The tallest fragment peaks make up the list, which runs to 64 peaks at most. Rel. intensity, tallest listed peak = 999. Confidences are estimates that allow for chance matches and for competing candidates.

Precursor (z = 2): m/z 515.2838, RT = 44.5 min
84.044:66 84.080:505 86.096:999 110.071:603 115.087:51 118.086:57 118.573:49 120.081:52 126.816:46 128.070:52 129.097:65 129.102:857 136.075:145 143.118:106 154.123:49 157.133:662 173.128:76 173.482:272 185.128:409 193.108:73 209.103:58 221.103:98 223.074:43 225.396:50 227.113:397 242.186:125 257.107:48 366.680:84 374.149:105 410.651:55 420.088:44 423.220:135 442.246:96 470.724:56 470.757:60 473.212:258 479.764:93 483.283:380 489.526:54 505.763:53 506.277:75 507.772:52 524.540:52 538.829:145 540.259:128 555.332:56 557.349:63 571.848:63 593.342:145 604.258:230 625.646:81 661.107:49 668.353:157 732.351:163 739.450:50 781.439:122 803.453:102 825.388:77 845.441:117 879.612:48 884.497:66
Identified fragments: 227.113 is y2+, 374.149 is y3+, 473.212 is y4+, 604.258 is y5+, 732.351 is y6+, 366.680 is y6++, 845.441 is y7+, 423.220 is y7++, 479.764 is y8++, 185.128 is b2+, 557.349 is b5+, 803.453 is b7+, 470.757 is b8++, 209.103 is y2-H2O+, 540.259 is y5-CH4SO+, 668.353 is y6-CH4SO+, 781.439 is y7-CH4SO+, 739.450 is b7-CH4SO+, 157.133 is a2+, 483.283 is prec-CH4SO++, 506.277 is prec-H2O++, 242.186 is LK internal, 84.080 is imm K-NH3, 86.096 is imm L/I, 110.071 is imm H
ID: ALLKMVM(ox)HA
How sure: 0.98
Calculated mass: 1028.5511 Da; Error: +1.9 ppm; Explained intensity: 64%; Cleavages seen: 8 of 8; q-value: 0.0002; Protein match: COP9 signalosome complex subunit 5 (COPS5, Q92905); Position in protein: 61-69; Species: Homo sapiens; Precursor neutral mass: 1028.553 Da; Order not fixed by the main ion series: none

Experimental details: Sample origin: Homo sapiens. Conditions of this sample: run type: fraction series; strain: SK-N-MC expressing HLA-A*02:01; material: cells; health: Ewing sarcoma; treatment: interferon gamma; dose: 100 IU/mL; time: 24 h; extract: HLA class I peptides (bb7.2 immunoprecipitation); fraction: 3. Proteolytic digestion was not part of the sample preparation. How were the spectra acquired? On Orbitrap Fusion, using HCD.